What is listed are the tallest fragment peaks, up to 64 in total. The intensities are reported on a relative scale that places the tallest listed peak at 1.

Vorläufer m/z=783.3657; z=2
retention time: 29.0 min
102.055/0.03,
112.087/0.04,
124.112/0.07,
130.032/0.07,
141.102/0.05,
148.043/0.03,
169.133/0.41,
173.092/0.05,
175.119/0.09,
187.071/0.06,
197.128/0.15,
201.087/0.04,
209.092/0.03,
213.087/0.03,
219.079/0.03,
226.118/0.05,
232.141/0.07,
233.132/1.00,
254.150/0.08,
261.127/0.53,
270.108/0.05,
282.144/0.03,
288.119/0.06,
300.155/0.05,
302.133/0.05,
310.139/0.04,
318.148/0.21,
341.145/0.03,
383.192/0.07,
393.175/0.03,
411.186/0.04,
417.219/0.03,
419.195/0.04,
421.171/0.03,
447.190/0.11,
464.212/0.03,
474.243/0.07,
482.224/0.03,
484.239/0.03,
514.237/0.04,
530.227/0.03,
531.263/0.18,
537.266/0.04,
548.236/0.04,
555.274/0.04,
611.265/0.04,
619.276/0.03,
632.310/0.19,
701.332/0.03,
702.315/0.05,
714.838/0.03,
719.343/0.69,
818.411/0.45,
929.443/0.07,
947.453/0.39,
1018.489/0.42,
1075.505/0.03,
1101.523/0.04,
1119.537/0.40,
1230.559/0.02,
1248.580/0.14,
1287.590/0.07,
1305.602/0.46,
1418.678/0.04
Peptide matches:
1. M(ox)LGETAEVSTGGGQGR (99%)
PTMs: oxidation on M1; Calculated mass: 1564.7151 Da; Precursor error: +1.1 ppm; Stretches of unproven order: G13-Q14
Assigned peaks: 102.055 (Imm-E); 112.087 (Imm-R-NH3); 173.092 (int. TA); 175.119 (y1); 187.071 (int. GE); 197.128 (b2-CH4SO); 201.087 (int. AE); 232.141 (y2); 233.132 (a2); 254.150 (b3-CH4SO); 261.127 (b2); 270.108 (int. GET-H2O); 282.144 (int. LGE-H2O); 288.119 (int. GET); 300.155 (int. LGE); 302.133 (int. ETA); 318.148 (b3); 383.192 (b4-CH4SO); 417.219 (y4); 419.195 (a4); 447.190 (b4); 474.243 (y5); 484.239 (b5-CH4SO); 514.237 (y6-NH3); 530.227 (b5-H2O); 531.263 (y6); 548.236 (b5); 555.274 (b6-CH4SO); 619.276 (b6); 632.310 (y7); 701.332 (y8-H2O); 702.315 (y8-NH3); 719.343 (y8); 818.411 (y9); 929.443 (y10-H2O); 947.453 (y10); 1018.489 (y11); 1101.523 (y12-H2O); 1119.537 (y12); 1248.580 (y13); 1287.590 (y14-H2O); 1305.602 (y14); 1418.678 (y15)

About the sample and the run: The specimen is from Synechococcus elongatus PCC 7942 = FACHB-805. Recorded for this sample: strain: PCC 7942; material: isolated thylakoid membranes; genotype: wild type; medium: BG11; treatment: growth light (40 µmol photons m-2 s-1); time: 14 days. Digestion: trypsin. The mass spectrometer used for acquisition was Q Exactive.